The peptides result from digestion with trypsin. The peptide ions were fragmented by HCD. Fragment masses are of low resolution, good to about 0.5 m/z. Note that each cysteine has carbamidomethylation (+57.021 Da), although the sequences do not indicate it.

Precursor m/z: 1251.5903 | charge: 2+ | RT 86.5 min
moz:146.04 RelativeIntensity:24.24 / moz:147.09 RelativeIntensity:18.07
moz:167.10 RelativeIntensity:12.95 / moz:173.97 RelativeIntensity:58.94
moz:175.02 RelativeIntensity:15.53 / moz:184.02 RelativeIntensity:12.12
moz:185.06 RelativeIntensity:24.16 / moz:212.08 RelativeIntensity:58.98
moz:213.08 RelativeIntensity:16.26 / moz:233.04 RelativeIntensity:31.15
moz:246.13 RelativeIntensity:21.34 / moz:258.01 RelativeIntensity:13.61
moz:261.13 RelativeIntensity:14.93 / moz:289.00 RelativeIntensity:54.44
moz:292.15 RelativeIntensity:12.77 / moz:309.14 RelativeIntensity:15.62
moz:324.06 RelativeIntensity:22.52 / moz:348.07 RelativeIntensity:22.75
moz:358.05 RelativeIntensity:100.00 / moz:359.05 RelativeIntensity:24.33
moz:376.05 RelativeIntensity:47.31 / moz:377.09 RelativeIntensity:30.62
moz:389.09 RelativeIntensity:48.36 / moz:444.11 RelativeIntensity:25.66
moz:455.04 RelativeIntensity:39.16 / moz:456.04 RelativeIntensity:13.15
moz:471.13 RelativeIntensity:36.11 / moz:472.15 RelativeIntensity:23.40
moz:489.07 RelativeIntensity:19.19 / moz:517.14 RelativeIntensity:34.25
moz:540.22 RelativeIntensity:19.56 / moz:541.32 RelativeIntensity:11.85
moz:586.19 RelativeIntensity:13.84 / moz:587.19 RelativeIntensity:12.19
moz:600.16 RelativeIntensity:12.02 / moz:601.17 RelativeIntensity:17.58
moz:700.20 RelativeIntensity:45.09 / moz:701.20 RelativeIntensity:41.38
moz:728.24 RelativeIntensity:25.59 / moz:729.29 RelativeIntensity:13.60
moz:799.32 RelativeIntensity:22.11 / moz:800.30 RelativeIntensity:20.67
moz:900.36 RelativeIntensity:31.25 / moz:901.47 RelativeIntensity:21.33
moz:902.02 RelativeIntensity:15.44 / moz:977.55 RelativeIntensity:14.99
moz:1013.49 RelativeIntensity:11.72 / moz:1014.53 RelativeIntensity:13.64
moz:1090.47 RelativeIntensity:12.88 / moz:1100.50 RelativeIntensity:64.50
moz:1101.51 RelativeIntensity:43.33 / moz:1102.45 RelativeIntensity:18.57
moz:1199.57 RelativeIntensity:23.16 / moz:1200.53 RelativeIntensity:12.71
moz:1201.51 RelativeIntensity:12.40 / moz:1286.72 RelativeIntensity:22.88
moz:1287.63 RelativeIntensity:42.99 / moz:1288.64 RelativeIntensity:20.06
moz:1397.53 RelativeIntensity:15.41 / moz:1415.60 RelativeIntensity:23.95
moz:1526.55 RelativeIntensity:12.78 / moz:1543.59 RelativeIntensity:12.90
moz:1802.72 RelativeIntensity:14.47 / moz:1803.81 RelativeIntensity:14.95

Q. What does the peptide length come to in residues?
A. 21 amino acid residues.

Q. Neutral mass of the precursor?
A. Multiplying (m/z − 1.00728) by 2 gives a neutral mass of 2501.166 Da.

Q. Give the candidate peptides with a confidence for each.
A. [Acetyl]-MDSLPNPYQQSVSLTVCYMVK, confident, 99%

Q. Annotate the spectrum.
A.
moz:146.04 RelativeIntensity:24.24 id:a1 / moz:147.09 RelativeIntensity:18.07 id:none
moz:167.10 RelativeIntensity:12.95 id:none / moz:173.97 RelativeIntensity:58.94 id:b1
moz:175.02 RelativeIntensity:15.53 id:none / moz:184.02 RelativeIntensity:12.12 id:none
moz:185.06 RelativeIntensity:24.16 id:none / moz:212.08 RelativeIntensity:58.98 id:none
moz:213.08 RelativeIntensity:16.26 id:none / moz:233.04 RelativeIntensity:31.15 id:none
moz:246.13 RelativeIntensity:21.34 id:y2 / moz:258.01 RelativeIntensity:13.61 id:none
moz:261.13 RelativeIntensity:14.93 id:a2 / moz:289.00 RelativeIntensity:54.44 id:b2
moz:292.15 RelativeIntensity:12.77 id:none / moz:309.14 RelativeIntensity:15.62 id:none
moz:324.06 RelativeIntensity:22.52 id:none / moz:348.07 RelativeIntensity:22.75 id:a3
moz:358.05 RelativeIntensity:100.00 id:b3-H2O / moz:359.05 RelativeIntensity:24.33 id:b3-H2O isotope
moz:376.05 RelativeIntensity:47.31 id:b3 / moz:377.09 RelativeIntensity:30.62 id:none
moz:389.09 RelativeIntensity:48.36 id:none / moz:444.11 RelativeIntensity:25.66 id:none
moz:455.04 RelativeIntensity:39.16 id:none / moz:456.04 RelativeIntensity:13.15 id:none
moz:471.13 RelativeIntensity:36.11 id:b4-H2O / moz:472.15 RelativeIntensity:23.40 id:none
moz:489.07 RelativeIntensity:19.19 id:b4 / moz:517.14 RelativeIntensity:34.25 id:none
moz:540.22 RelativeIntensity:19.56 id:y4 / moz:541.32 RelativeIntensity:11.85 id:none
moz:586.19 RelativeIntensity:13.84 id:b5 / moz:587.19 RelativeIntensity:12.19 id:none
moz:600.16 RelativeIntensity:12.02 id:y10++ / moz:601.17 RelativeIntensity:17.58 id:none
moz:700.20 RelativeIntensity:45.09 id:y5 or b6 / moz:701.20 RelativeIntensity:41.38 id:none
moz:728.24 RelativeIntensity:25.59 id:none / moz:729.29 RelativeIntensity:13.60 id:none
moz:799.32 RelativeIntensity:22.11 id:y6 / moz:800.30 RelativeIntensity:20.67 id:none
moz:900.36 RelativeIntensity:31.25 id:y7 / moz:901.47 RelativeIntensity:21.33 id:y7 isotope
moz:902.02 RelativeIntensity:15.44 id:y15++ / moz:977.55 RelativeIntensity:14.99 id:none
moz:1013.49 RelativeIntensity:11.72 id:y8 / moz:1014.53 RelativeIntensity:13.64 id:none
moz:1090.47 RelativeIntensity:12.88 id:none / moz:1100.50 RelativeIntensity:64.50 id:y9
moz:1101.51 RelativeIntensity:43.33 id:y9 isotope / moz:1102.45 RelativeIntensity:18.57 id:none
moz:1199.57 RelativeIntensity:23.16 id:y10 / moz:1200.53 RelativeIntensity:12.71 id:y10 isotope
moz:1201.51 RelativeIntensity:12.40 id:none / moz:1286.72 RelativeIntensity:22.88 id:y11
moz:1287.63 RelativeIntensity:42.99 id:none / moz:1288.64 RelativeIntensity:20.06 id:none
moz:1397.53 RelativeIntensity:15.41 id:y12-NH3 / moz:1415.60 RelativeIntensity:23.95 id:none
moz:1526.55 RelativeIntensity:12.78 id:none / moz:1543.59 RelativeIntensity:12.90 id:none
moz:1802.72 RelativeIntensity:14.47 id:y15 or b16 / moz:1803.81 RelativeIntensity:14.95 id:none